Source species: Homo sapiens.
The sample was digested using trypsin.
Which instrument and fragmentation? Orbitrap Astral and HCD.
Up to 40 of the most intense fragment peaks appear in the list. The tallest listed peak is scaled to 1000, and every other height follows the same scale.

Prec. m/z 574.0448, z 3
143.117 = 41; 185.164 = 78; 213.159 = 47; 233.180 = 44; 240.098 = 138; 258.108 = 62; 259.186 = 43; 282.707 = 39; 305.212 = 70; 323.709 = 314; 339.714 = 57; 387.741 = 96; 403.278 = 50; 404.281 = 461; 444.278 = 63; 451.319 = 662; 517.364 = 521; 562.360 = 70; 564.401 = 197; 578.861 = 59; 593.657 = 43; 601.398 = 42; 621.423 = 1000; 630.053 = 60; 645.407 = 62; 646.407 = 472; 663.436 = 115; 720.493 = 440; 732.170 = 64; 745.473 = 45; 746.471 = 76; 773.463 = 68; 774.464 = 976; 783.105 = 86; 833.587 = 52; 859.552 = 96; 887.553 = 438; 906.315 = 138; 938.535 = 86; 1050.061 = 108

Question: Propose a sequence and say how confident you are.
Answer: [TMTpro]-VIEQLLVGLK[TMTpro]
P(correct): 0.99
Other possibilities: none

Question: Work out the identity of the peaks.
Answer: int LV-CO 185.164, int LV 213.159, int EQ-H2O 240.098, int EQ 258.108, y2²⁺ 282.707, whole tag 305.212, b1 404.281, y1 451.319, b2 517.364, y2 564.401, y3 621.423, b3 646.407, y4 720.493, a4 746.471, b4 774.464, y5 833.587, a5 859.552, b5 887.553